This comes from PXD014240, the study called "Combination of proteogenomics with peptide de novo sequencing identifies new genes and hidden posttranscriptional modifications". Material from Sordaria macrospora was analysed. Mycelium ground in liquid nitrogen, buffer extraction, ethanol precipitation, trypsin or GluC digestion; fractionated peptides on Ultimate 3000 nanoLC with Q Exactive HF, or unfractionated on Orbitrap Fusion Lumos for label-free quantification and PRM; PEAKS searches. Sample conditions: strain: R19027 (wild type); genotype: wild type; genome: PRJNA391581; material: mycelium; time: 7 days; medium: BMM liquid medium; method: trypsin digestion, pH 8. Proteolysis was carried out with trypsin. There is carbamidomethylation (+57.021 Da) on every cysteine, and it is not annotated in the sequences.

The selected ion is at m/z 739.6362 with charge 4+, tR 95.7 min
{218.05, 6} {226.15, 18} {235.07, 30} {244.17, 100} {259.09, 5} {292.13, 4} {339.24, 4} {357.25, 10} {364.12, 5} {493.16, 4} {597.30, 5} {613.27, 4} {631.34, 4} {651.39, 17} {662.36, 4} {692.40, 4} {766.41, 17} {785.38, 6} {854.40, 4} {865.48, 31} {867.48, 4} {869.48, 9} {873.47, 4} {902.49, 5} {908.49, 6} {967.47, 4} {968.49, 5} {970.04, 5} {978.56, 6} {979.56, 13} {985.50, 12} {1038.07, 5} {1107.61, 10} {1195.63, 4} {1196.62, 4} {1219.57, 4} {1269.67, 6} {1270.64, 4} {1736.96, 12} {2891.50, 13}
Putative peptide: SM(+15.99)EEIYLHSLPIKEYQIVDFFLPK - good
PTMs: oxidation on M2 | Calculated monoisotopic mass: 2954.5140 Da | Intensity explained: 65% | Bonds covered: 10 of 23 | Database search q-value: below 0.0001 | Observed mass: 2954.516 Da
Peak identities:
226.15  y2-H2O
235.07  b2
244.17  y2
259.09  int EE
292.13  int YQ
339.24  y3-H2O
357.25  y3
364.12  b3
493.16  b4
631.34  int PIKEY
651.39  y5
766.41  y6
865.48  y7
978.56  y8
1219.57  b10
1736.96  y14